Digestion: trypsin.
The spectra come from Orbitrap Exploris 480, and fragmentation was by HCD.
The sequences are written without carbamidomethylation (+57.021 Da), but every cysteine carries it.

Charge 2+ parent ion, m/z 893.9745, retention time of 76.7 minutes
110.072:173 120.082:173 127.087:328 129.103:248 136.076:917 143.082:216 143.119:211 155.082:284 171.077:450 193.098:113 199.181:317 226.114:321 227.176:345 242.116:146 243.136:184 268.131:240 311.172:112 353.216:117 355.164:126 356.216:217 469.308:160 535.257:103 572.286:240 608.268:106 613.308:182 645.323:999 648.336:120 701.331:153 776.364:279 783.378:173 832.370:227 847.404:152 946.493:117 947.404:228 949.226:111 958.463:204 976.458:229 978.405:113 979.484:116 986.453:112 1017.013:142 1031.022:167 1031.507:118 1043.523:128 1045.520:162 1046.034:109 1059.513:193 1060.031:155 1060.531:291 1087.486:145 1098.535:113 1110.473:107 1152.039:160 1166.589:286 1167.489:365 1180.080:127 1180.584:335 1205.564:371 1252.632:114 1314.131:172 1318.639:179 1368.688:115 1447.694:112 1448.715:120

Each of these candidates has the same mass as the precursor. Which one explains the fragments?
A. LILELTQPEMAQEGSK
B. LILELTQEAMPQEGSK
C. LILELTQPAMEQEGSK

Choose B, LILELTQEAMPQEGSK. Matched b and y ions by option: 6 for A, 9 for B and 6 for C.

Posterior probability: 0.99
Ions assigned: 645.323 (y6), 1205.564 (y11), 227.176 (b2), 199.181 (a2), 776.364 (y7), 129.103 (y1-H2O), 976.458 (y9), 1318.639 (y12), 469.308 (b4), 847.404 (y8), 1087.486 (y10-NH3), 355.164 (internal PQE), 1447.694 (y13)